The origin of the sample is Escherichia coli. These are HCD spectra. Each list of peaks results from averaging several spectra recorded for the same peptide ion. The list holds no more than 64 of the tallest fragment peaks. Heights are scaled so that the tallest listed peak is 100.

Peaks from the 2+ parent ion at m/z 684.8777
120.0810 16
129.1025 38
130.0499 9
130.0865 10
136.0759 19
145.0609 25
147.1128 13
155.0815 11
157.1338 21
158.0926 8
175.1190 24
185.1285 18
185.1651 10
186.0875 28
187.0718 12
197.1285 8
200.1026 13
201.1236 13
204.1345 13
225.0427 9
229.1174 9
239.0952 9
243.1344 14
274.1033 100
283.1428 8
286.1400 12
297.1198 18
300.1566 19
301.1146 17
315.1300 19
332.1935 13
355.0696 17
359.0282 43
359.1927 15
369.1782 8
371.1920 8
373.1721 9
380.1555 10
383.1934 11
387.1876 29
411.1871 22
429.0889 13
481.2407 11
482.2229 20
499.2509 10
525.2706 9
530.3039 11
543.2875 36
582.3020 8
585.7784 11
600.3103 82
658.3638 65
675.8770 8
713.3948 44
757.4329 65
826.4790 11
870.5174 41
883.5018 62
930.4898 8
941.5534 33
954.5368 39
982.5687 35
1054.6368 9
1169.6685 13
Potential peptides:
- SGEIVGLLGPNGAGK, probability 0.99
Modifications: none
Calculated monoisotopic mass: 1367.7409 Da
Explained intensity: 40%
Backbone bonds with an ion: 9 of 14
Protein match: Lipopolysaccharide export system ATP-binding protein LptB (lptB, P0A9V1)
Residues: 28-42
Taxon: Escherichia coli
Order not fixed by the main ion series: S1-G2, G6-L7, G9-N11, G12-A13
Peak assignments: 274.1033 -> b3 | 600.3103 -> y7 | 883.5018 -> y10 | 713.3948 -> y8 | 129.1025 -> y1-H2O | 982.5687 -> y11 | 387.1876 -> b4 | 186.0875 -> internal GAG | 145.0609 -> b2 | 300.1566 -> internal GEI | 359.1927 -> a4 | 204.1345 -> y2 | 332.1935 -> y4 | 147.1128 -> y1 | 130.0865 -> y1-NH3 | 525.2706 -> b6-H2O | 369.1782 -> b4-H2O | 675.8770 -> precursor-H2O^2